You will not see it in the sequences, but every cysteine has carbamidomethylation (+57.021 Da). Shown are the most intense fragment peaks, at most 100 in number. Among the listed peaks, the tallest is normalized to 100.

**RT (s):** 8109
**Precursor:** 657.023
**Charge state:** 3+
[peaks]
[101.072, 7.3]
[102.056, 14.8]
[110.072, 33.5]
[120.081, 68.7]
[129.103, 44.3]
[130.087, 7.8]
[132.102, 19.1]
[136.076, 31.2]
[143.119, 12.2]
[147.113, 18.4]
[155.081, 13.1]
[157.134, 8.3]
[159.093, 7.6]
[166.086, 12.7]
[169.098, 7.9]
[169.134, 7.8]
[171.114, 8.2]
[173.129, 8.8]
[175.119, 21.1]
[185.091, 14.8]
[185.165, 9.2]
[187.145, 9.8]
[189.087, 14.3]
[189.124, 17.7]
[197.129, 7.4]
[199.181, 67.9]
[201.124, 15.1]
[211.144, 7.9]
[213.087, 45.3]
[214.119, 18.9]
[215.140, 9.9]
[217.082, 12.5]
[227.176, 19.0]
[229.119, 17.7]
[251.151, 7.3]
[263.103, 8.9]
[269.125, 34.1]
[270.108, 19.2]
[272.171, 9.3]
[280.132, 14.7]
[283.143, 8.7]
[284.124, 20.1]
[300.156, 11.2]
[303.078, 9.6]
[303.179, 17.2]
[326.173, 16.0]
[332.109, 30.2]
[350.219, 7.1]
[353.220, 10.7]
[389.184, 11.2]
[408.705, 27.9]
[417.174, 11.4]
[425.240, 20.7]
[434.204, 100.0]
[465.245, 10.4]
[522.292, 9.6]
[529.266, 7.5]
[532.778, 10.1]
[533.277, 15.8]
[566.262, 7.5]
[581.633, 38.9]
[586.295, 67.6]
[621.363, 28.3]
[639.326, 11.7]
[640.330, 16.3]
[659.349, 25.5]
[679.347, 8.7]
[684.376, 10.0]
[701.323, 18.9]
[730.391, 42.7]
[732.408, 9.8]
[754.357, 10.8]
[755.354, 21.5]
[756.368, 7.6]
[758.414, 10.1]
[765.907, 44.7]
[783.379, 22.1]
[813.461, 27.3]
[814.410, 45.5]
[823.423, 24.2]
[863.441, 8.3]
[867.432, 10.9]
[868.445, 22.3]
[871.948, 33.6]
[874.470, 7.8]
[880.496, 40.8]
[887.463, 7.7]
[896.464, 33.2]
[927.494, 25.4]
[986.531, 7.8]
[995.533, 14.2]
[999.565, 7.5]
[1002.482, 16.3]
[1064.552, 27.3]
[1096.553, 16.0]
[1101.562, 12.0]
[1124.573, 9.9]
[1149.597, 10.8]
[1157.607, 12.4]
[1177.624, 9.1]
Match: LLPDAPNALHILDGPEQR
ID confidence: 0.99
Chemical formula: C87H141N25O27
Share of listed intensity explained: 33%
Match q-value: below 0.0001
Protein match: Phosphatidylinositol 4-phosphate 5-kinase-like protein 1 (PIP5KL1, Q5T9C9)
Species: Homo sapiens
Measured neutral mass: 1968.047 Da
Order taken from the database: P6-L9, G14-E16
Peak identities: {"a2+": 199.18, "y5+": 586.30, "y7+": 814.41, "y14++": 765.91, "y13++": 730.39, "y16+++": 581.63, "y16++": 871.95, "immonium H": 110.07, "y9+": 1064.55, "y8+": 927.49, "y15++": 823.42, "y1+": 175.12, "PDA internal": 284.12, "DGP internal": 270.11, "b2+": 227.18, "y6+": 701.32, "y2+": 303.18, "LPD internal": 326.17, "immonium E": 102.06, "y9++": 532.78, "APN internal": 283.14, "y16-NH3++": 863.44, "PDAPNA internal": 566.26, "immonium Q": 101.07}
Likely also present: SEDLLDYGPFR (2+, m/z 656.32): b2+ 217.08, b3+ 332.11, y5+ 639.33, y6+ 754.36, y7+ 867.43

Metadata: organism=Homo sapiens. Sample details: material: brain tissue; clinical group: idiopathic Parkinson's disease. Proteins were digested with trypsin. Instrument: Q Exactive HF; fragmentation: HCD.